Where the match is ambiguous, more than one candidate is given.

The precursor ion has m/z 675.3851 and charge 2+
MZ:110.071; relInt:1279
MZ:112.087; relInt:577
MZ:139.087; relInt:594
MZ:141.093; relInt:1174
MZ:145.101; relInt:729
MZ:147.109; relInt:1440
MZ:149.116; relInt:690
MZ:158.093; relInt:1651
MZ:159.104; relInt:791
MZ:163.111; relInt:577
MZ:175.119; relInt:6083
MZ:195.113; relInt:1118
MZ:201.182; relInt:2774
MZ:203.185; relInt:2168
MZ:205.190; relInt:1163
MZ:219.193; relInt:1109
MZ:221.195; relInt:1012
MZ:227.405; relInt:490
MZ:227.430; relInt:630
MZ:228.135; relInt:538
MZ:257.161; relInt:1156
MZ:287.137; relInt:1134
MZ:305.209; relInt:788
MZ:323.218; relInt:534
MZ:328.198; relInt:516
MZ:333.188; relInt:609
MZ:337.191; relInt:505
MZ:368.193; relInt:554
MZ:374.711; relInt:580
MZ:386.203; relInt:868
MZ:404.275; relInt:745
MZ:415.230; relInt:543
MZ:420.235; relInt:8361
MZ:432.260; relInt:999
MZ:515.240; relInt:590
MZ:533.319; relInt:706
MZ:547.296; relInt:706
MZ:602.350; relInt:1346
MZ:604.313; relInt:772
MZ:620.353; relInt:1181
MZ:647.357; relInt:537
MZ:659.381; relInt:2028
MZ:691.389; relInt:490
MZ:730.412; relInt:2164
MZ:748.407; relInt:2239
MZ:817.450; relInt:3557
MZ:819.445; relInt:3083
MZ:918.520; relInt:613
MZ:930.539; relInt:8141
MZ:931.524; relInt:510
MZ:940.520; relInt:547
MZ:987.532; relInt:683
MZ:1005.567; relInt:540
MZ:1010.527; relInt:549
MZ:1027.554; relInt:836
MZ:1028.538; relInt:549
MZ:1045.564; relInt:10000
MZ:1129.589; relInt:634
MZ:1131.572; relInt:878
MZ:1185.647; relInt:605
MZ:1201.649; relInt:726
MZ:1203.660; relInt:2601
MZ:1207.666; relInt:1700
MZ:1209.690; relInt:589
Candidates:
1. (itraq8)-DLSAGAVSAVR: 99%
Molecular formula: C50[13C]7H100N17[15N]O19 | Calculated mass: 1348.7617 Da | Precursor mass error: -4.5 ppm | Organism: Capra hircus | Residues whose order the peaks leave open: A9-V10
Fragment annotation: y1 175.12, y4 432.26, y7 659.38, y8 730.41, y9 817.45, y10 930.54, b1 420.24, b2 533.32, b3 620.35, b4 691.39, b5 748.41, b6 819.45, b7 918.52, b8 1005.57, y1-NH3 158.09, y2-NH3 257.16, y3-NH3 328.20, y4-NH3 415.23, b3-H2O 602.35, b8-H2O 987.53, int. GAV 228.14, immonium R-NH3 112.09, whole tag 305.21

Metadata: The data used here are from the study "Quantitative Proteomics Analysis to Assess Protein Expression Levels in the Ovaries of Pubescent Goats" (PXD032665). Sampled organism(s): Capra hircus. Experimental condition: strain: Anhui white goat; material: ovary; itraq mix: prepubertal and pubertal ovaries. The protease used was trypsin. MS used: Q Exactive HF.